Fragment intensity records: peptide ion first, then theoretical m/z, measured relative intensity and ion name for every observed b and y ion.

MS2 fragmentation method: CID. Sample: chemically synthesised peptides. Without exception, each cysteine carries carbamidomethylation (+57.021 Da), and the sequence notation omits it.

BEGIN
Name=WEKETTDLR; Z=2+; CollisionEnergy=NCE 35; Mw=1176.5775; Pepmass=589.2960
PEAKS
[175.119, 30] (y1+)
[288.203, 1000] (y2+)
[316.129, 80] (b2+)
[403.230, 20] (y3+)
[431.735, 200] (y7++)
[444.224, 20] (b3+)
[496.256, 30] (y8++)
[504.278, 30] (y4+)
[573.267, 80] (b4+)
[605.325, 150] (y5+)
[674.314, 10] (b5+)
[734.368, 270] (y6+)
[862.463, 260] (y7+)
[890.389, 810] (b7+)
[991.505, 30] (y8+)
[1003.473, 10] (b8+)
END

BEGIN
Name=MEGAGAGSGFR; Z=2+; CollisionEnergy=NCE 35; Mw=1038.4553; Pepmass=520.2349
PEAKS
[175.119, 40] (y1+)
[261.090, 340] (b2+)
[262.135, 30] (y5++)
[297.653, 30] (y6++)
[318.112, 150] (b3+)
[322.187, 40] (y2+)
[326.164, 20] (y7++)
[361.683, 110] (y8++)
[379.209, 100] (y3+)
[389.149, 220] (b4+)
[390.193, 80] (y9++)
[446.170, 80] (b5+)
[454.715, 70] (y10++)
[466.241, 110] (y4+)
[574.229, 40] (b7+)
[594.299, 180] (y6+)
[651.321, 690] (y7+)
[661.261, 30] (b8+)
[722.358, 90] (y8+)
[779.379, 1000] (y9+)
[865.351, 20] (b10+)
[908.422, 80] (y10+)
END

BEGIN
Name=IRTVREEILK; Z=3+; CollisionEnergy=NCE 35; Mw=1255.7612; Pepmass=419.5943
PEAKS
[147.113, 70] (y1+)
[260.197, 20] (y2+)
[313.708, 20] (b5++)
[373.281, 30] (y3+)
[378.230, 30] (b6++)
[442.751, 360] (b7++)
[443.771, 20] (y7++)
[494.295, 30] (y8++)
[499.293, 470] (b8++)
[555.835, 1000] (b9++)
END

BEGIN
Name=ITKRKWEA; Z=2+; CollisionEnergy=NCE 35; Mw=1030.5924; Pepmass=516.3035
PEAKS
[215.139, 20] (b2+)
[219.098, 20] (y2+)
[314.219, 30] (b5++)
[343.234, 20] (b3+)
[405.177, 40] (y3+)
[407.258, 160] (b6++)
[409.238, 220] (y6++)
[459.761, 930] (y7++)
[471.780, 1000] (b7++)
[499.335, 530] (b4+)
[533.272, 30] (y4+)
[627.430, 190] (b5+)
[689.373, 60] (y5+)
[813.509, 110] (b6+)
[817.468, 140] (y6+)
[918.516, 40] (y7+)
END

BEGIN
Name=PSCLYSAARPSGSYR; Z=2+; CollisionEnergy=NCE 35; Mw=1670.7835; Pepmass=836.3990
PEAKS
[338.182, 30] (y2+)
[345.123, 120] (b3+)
[425.214, 20] (y3+)
[447.233, 10] (y8++)
[458.207, 110] (b4+)
[482.236, 70] (y4+)
[503.742, 10] (b9++)
[526.268, 40] (y10++)
[569.268, 40] (y5+)
[595.785, 20] (b11++)
[607.799, 70] (y11++)
[621.270, 90] (b5+)
[624.296, 20] (b12++)
[664.341, 160] (y12++)
[666.321, 1000] (y6+)
[667.812, 200] (b13++)
[708.302, 70] (b6+)
[744.357, 190] (y13++)
[749.343, 40] (b14++)
[779.339, 110] (b7+)
[787.873, 190] (y14++)
[822.422, 60] (y7+)
[850.376, 40] (b8+)
[893.459, 30] (y8+)
[964.496, 60] (y9+)
[1006.477, 540] (b9+)
[1051.528, 50] (y10+)
[1190.562, 40] (b11+)
[1214.591, 20] (y11+)
[1247.584, 30] (b12+)
[1334.616, 40] (b13+)
[1497.679, 200] (b14+)
END

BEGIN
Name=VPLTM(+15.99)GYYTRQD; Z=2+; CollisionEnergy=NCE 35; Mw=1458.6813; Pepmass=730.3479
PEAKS
[310.213, 30] (b3+)
[411.260, 30] (b4+)
[418.204, 60] (y3+)
[451.704, 20] (y7++)
[519.252, 130] (y4+)
[525.221, 20] (y8++)
[558.296, 50] (b5+)
[575.745, 50] (y9++)
[599.800, 140] (b10++)
[615.317, 60] (b6+)
[632.287, 70] (y10++)
[663.829, 230] (b11++)
[680.814, 1000] (y11++)
[682.315, 290] (y5+)
[778.380, 30] (b7+)
[845.379, 80] (y6+)
[902.400, 310] (y7+)
[941.444, 50] (b8+)
[1042.491, 30] (b9+)
[1049.436, 140] (y8+)
[1150.483, 240] (y9+)
[1198.593, 50] (b10+)
[1263.567, 100] (y10+)
[1360.620, 10] (y11+)
END

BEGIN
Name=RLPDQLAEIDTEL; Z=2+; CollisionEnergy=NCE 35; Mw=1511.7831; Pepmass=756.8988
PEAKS
[261.145, 33] (y2+)
[270.192, 33] (b2+)
[362.192, 44] (y3+)
[397.730, 22] (b7++)
[462.251, 44] (b8++)
[477.219, 110] (y4+)
[482.272, 55] (b4+)
[518.793, 55] (b9++)
[576.306, 77] (b10++)
[590.303, 143] (y5+)
[610.331, 55] (b5+)
[626.830, 385] (b11++)
[691.352, 1000] (b12++)
[719.346, 99] (y6+)
[723.415, 165] (b6+)
[790.383, 66] (y7+)
[794.452, 264] (b7+)
[903.467, 22] (y8+)
[923.495, 374] (b8+)
[1031.526, 22] (y9+)
[1036.579, 604] (b9+)
[1151.605, 154] (b10+)
[1243.605, 44] (y11+)
[1252.653, 154] (b11+)
END

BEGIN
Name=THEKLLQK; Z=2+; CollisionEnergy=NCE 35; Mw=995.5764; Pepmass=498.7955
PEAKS
[239.114, 614] (b2+)
[275.171, 68] (y2+)
[368.156, 295] (b3+)
[388.255, 114] (y3+)
[425.743, 23] (b7++)
[448.272, 432] (y7++)
[609.336, 114] (b5+)
[629.434, 341] (y5+)
[722.420, 205] (b6+)
[758.477, 1000] (y6+)
[850.478, 341] (b7+)
END

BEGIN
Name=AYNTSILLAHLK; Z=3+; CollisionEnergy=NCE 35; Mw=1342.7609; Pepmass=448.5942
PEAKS
[235.108, 80] (b2+)
[347.734, 40] (y6++)
[468.293, 30] (y4+)
[498.316, 60] (y9++)
[537.230, 20] (b5+)
[555.338, 1000] (y10++)
[581.377, 40] (y5+)
[636.869, 130] (y11++)
[694.461, 50] (y6+)
END